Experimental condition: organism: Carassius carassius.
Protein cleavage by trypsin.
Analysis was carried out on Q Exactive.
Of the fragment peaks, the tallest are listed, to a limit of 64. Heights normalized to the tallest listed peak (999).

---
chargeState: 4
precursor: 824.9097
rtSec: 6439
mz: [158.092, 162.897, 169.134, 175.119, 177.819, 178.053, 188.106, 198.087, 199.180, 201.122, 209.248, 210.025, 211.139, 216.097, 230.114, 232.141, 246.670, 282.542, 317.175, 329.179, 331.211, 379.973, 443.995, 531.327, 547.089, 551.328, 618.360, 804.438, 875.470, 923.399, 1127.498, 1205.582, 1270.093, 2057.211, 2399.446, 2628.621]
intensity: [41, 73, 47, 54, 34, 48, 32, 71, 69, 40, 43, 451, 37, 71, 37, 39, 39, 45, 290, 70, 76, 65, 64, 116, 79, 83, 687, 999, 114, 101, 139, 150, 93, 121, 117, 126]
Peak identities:
mz,ion
158.092,y1-NH3
175.119,y1
198.087,int. QS-H2O
199.180,a2
201.122,int. SL
216.097,int. QS
232.141,y2
331.211,y3
531.327,y5
618.360,y6
804.438,y7
875.470,y8
1205.582,b11
Best candidate: LIQSHPEAVDDIQEKC[Carbamidomethyl]TELNTAWSSLVGR
Certainty: 0.90
Mods: carbamidomethylation on C16
Formula: C141H226N40O49S
Calculated monoisotopic mass: 3295.6143 Da
Order taken from the database: L1-D11, I12-T21, S25-L26